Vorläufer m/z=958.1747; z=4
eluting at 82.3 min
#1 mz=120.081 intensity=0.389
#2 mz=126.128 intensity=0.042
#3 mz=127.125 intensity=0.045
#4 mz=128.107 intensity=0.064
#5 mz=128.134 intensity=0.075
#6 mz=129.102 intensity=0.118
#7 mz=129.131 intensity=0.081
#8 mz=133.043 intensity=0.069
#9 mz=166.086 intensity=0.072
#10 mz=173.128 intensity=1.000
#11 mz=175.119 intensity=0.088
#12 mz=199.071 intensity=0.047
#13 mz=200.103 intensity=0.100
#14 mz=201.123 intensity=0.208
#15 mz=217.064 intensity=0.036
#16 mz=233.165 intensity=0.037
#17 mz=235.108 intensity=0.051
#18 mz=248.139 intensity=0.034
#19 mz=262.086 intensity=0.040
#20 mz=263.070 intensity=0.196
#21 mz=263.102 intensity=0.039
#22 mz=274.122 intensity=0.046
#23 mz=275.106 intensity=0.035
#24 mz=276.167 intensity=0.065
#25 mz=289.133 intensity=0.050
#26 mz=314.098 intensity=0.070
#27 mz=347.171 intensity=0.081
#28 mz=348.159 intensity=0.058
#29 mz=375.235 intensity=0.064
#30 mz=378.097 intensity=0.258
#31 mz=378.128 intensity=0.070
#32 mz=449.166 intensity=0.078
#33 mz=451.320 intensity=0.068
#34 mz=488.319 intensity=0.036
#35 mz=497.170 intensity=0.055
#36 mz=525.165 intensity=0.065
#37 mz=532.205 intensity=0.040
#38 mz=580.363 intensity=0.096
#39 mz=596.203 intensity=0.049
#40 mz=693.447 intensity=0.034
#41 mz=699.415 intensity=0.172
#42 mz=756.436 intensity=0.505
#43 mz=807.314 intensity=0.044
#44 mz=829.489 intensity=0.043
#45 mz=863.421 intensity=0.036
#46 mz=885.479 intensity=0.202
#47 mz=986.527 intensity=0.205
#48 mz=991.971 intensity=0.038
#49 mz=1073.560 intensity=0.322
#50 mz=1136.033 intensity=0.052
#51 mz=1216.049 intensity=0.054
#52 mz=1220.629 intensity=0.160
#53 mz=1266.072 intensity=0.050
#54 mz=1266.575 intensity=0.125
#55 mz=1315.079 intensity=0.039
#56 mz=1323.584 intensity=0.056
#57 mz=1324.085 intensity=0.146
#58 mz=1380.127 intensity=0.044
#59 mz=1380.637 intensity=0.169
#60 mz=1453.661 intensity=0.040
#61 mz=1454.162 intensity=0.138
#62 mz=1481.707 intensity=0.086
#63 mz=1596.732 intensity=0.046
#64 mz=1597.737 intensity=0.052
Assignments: y1 +R (175.12); y2 +T (276.17); y3 +V (375.24); y4 +L (488.32); y6 +PN (699.42); y7 +G (756.44); y8 +E (885.48); y9 +T (986.53); y10 +S (1073.56); y11 +F (1220.63); y13 +TC[Carbamidomethyl] (1481.71); y14 +D (1596.73); y22++ (1266.07); y23++ +D (1323.58); y24++ +L (1380.13); y25++ +F (1453.66); b2 +TV (201.12); b3 +M[Oxidation] (348.16); y23-NH3++ (1315.08); a2 (173.13); AQ internal (200.10); FS internal (235.11); TC[Carbamidomethyl] internal (262.09); M[Oxidation]D internal (263.07); DF internal (263.10); C[Carbamidomethyl]K internal (289.13); FAQ internal (347.17); M[Oxidation]DD internal (378.10); DDF internal (378.13); C[Carbamidomethyl]C[Carbamidomethyl]K internal (449.17); M[Oxidation]DDF internal (525.17); immonium F (120.08); immonium C(cam) (133.04); y22++ iso1 (1266.58); y23++ iso1 (1324.09); y14 iso1 (1597.74)
What it could be: {"TVM[Oxidation]DDFAQFLDTC[Carbamidomethyl]C[Carbamidomethyl]KAADKDTC[Carbamidomethyl]FSTEGPNLVTR": "confident"}
PTMs: oxidation on M3, carbamidomethylation on C13, carbamidomethylation on C14 and carbamidomethylation on C22
Monoisotopic mass: 3828.6739 Da
Precursor mass error: -1.1 ppm
Matched intensity: 75%
Cleavages seen: 18 of 32
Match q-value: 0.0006
Source protein: Albumin (Alb, P07724)
Protein's organism: Mus musculus
Precursor neutral mass: 3828.670 Da

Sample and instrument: Organisms in this study: Acyrthosiphon pisum and Mus musculus. Experimental condition: material: tissue membrane protein fraction (pooled TMT mix of six tissues); tmt channels: kidney, heart, brain, liver, brown adipose tissue, white adipose tissue (2 replicates each), tissue mixture; extract: SDC-ACE enriched de-palmitoylated peptides; method: TMTpro labelling, high pH RP fractionation, Orbitrap Exploris 480, HCD; fraction: high pH fraction 01. The peptides come from proteins digested with trypsin. How were the ions fragmented? By HCD.